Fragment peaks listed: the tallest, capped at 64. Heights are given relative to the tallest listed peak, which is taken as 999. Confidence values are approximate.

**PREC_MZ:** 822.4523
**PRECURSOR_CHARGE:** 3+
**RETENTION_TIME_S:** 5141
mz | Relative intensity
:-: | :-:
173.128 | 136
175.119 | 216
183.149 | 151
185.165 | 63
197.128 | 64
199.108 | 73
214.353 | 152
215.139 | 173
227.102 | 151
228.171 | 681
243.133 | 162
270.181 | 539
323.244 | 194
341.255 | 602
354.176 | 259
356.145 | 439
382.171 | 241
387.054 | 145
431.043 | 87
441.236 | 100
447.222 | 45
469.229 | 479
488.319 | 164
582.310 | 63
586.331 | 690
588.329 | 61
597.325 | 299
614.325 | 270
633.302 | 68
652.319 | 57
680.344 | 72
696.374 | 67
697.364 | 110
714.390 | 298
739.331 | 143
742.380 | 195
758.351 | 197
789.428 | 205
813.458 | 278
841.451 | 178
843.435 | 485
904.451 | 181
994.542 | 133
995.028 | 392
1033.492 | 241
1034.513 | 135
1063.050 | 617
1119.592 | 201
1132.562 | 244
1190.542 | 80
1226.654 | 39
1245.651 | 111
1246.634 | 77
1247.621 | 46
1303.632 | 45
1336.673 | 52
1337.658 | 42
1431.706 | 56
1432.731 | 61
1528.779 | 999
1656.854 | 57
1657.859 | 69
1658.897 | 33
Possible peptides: {"VKIPEELKPWLVEDWDLVTR": 0.99}
PTMs: none; Elemental formula: C116H181N27O32; Mass error: -0.6 ppm; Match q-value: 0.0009; Taxon: Mus musculus; Residues the ladder does not order: V1-K2, P4-K8, P9-W10, W15-D16, L17-T19
Ion assignments: 175.119 is y1, 488.319 is y4, 789.428 is y6, 904.451 is y7, 1033.492 is y8, 1132.562 is y9, 1245.651 is y10, 1528.779 is y12, 1063.050 is y17++, 1119.592 is y18++, 228.171 is b2, 341.255 is b3, 614.325 is y10-H2O++, 323.244 is b3-H2O, 199.108 is int. PE-CO, 215.139 is int. EL-CO, 227.102 is int. PE, 243.133 is int. EL, 356.145 is int. PEE, 469.229 is int. IPEE, 597.325 is int. PEELK

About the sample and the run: Species: Mus musculus. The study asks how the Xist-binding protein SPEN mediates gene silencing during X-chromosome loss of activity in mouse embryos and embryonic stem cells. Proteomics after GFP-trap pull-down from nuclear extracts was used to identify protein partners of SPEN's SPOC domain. Conditions of this sample: material: nuclear extract; extract: GFP-trap immunoprecipitate. Digestion of the proteins employed trypsin. Mass spectrometer Q Exactive HF-X, fragmentation HCD.